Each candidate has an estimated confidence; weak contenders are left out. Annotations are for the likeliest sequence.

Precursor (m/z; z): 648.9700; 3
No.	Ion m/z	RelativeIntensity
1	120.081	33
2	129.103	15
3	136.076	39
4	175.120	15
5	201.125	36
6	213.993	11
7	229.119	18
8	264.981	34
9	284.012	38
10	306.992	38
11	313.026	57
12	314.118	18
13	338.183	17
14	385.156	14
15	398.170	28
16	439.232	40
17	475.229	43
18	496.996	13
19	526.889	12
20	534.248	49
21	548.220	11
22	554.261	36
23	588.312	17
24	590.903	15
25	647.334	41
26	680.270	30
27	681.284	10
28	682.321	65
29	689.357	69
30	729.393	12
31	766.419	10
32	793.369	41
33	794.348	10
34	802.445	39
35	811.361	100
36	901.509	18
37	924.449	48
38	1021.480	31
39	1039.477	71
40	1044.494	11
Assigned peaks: 175.120: y1 +R, 338.183: y2 +Y, 439.232: y3 +T, 554.261: y4 +D, 682.321: y5 +Q, 811.361: y6 +E, 924.449: y7 +I, 1039.477: y8 +D, 680.270: b6, 793.369: b7 +L, 1021.480: b9 +LD, 794.348: y6-NH3, 314.118: b3-NH3, 385.156: b4-NH3, 548.220: b5-NH3, 201.125: internal-DL-CO, 229.119: internal-DL, 136.076: immonium Y
Proposed sequence: QAMAYDLLDIEQDTYR
Conf.: 0.90
Elemental formula: C84H129N21O30S
Monoisotopic mass: 1943.8935 Da
Share of listed intensity explained: 51%
Order not fixed by the main ion series: Q1-D6

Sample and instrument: The material is from Homo sapiens. Peptide fragmentation: HCD.